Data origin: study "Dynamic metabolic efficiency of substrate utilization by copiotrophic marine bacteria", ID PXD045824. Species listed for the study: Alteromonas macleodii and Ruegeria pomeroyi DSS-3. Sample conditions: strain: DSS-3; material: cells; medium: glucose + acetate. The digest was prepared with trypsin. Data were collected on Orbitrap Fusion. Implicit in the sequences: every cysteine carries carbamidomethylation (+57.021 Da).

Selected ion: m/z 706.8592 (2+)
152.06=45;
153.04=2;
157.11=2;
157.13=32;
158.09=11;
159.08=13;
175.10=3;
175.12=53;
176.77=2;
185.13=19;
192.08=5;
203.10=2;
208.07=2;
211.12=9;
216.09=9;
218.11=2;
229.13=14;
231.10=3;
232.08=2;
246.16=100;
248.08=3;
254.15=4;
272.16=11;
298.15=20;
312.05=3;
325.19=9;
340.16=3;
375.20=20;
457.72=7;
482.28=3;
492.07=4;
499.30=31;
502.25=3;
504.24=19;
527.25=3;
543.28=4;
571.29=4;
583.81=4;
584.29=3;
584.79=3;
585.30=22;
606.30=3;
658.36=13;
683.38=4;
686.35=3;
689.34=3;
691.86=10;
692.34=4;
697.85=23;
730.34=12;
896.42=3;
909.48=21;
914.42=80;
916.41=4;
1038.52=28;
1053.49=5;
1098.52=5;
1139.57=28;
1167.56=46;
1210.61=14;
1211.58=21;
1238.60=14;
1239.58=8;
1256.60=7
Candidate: AISARPSPEEEAR
Confidence in the match: very strong, 99%
Mods: none | Chemical formula: C58H97N19O22 | Calculated mass: 1411.7056 Da | Precursor mass error: -1.2 ppm | Intensity explained: 72% | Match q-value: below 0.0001 | From protein: tRNA dimethylallyltransferase (miaA, Q5LSV5) | Protein positions: 55-67 | Species: Ruegeria pomeroyi | Precursor neutral mass: 1411.704 Da
Peak labels:
y1 175.12
y2 246.16
y3 375.20
y4 504.24
y6 730.34
y8 914.42
y8(2+) 457.72
y10(2+) 571.29
b2 185.13
b3 272.16
b5 499.30
b7 683.38
b9 909.48
b10 1038.52
b11 1167.56
b11(2+) 584.29
b12 1238.60
y1-H2O 157.11
y1-NH3 158.09
y2-NH3 229.13
y9-NH3 1053.49
y9-NH3(2+) 527.25
b3-H2O 254.15
b4-H2O 325.19
b5-NH3 482.28
a2 157.13
a11 1139.57
a12 1210.61
prec-H2O(2+) 697.85
int SA 159.08